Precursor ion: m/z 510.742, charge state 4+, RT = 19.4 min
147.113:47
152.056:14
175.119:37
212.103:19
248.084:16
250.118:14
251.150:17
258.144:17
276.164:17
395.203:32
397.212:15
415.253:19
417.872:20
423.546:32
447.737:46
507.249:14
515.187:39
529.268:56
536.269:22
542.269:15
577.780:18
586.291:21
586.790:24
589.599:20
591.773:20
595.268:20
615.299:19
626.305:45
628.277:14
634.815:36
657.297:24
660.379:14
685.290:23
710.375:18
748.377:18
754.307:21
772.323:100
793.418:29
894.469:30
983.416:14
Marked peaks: 147.113 -> y1 +K | 536.269 -> y4 +PYE | 793.418 -> y6 +TR | 397.212 -> y6²⁺ | 894.469 -> y7 +T | 447.737 -> y7²⁺ | 529.268 -> y8²⁺ +Y | 586.291 -> y9²⁺ +N | 634.815 -> y10²⁺ +P | 423.546 -> y10³⁺ | 258.144 -> b3 +SGI | 395.203 -> b4 +H | 542.269 -> b5 +F | 657.297 -> b6 +D | 772.323 -> b7 +D | 983.416 -> b9 +PN | 577.780 -> y9-NH3²⁺ | 626.305 -> y10-NH3²⁺ | 754.307 -> b7-H2O | 212.103 -> int PN | 251.150 -> int IH | 515.187 -> int HFDD | 586.790 -> y9²⁺ 13C
Interpretation: SGIHFDDPNYTTRPYEK
Estimated probability: 0.99
Modifications: none | Monoisotopic mass: 2038.9385 Da | Bond coverage: 11 of 16 | Species: Caulobacter vibrioides | Order not shown by the fragments: S1-I3, T12-R13, P14-E16

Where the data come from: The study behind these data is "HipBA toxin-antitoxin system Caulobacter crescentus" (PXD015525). The sample derives from Caulobacter vibrioides NA1000. Recorded for this sample: strain: NA1000; material: cells; genotype: wild type; time: exponential phase; medium: PYE; extract: SCX fraction, IMAC phosphopeptide enrichment. The protein sample was treated with trypsin for digestion. Fragmentation: HCD; instrument: Q Exactive.